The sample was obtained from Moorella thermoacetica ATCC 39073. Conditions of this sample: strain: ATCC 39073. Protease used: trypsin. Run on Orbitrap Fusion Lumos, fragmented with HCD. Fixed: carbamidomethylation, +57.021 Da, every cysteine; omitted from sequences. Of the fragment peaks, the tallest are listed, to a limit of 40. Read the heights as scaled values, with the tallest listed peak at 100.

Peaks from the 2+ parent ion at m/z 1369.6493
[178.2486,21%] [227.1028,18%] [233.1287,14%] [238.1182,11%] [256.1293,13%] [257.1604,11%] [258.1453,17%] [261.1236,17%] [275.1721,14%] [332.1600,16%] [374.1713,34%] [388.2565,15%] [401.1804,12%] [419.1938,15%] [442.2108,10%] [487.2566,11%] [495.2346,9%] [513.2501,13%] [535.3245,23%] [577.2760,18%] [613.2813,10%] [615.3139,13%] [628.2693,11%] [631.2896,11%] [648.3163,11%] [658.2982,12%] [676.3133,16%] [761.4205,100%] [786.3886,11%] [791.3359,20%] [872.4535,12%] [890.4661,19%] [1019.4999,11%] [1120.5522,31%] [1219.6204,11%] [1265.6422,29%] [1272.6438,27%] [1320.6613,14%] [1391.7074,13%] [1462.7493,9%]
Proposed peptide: YPASWADAVDEAAATVTEEPEFIQK
Assignment confidence: 0.99
Modified residues: none; Elemental formula: C123H180N28O43; Calculated mass: 2737.2759 Da; Error: +3.0 ppm; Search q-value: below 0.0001; Protein's organism: Moorella thermoacetica; Neutral mass: 2737.284 Da; Order not fixed by the main ion series: Y1-P2, W5-A6, A8-A12, P20-E21, Q24-K25
Ion assignments:
[178.2486,21%](unknown) [227.1028,18%](EP internal) [233.1287,14%](a2+) [238.1182,11%](PAS-H2O internal) [256.1293,13%](PAS internal) [257.1604,11%](y2-H2O+) [258.1453,17%](y2-NH3+) [261.1236,17%](b2+) [275.1721,14%](y2+) [332.1600,16%](b3+) [374.1713,34%](PEF internal) [388.2565,15%](y3+) [401.1804,12%](b4-H2O+) [419.1938,15%](b4+) [442.2108,10%](PASW internal) [487.2566,11%](PEFI internal) [495.2346,9%](unknown) [513.2501,13%](PASWA internal) [535.3245,23%](y4+) [577.2760,18%](unknown) [613.2813,10%](unknown) [615.3139,13%](PEFIQ internal) [628.2693,11%](PASWAD internal) [631.2896,11%](unknown) [648.3163,11%](a6+) [658.2982,12%](b6-H2O+) [676.3133,16%](b6+) [761.4205,100%](y6+) [786.3886,11%](unknown) [791.3359,20%](b7+) [872.4535,12%](y7-H2O+) [890.4661,19%](y7+) [1019.4999,11%](y8+) [1120.5522,31%](y9+) [1219.6204,11%](y10+) [1265.6422,29%](unknown) [1272.6438,27%](unknown) [1320.6613,14%](y11+) [1391.7074,13%](y12+) [1462.7493,9%](y13+)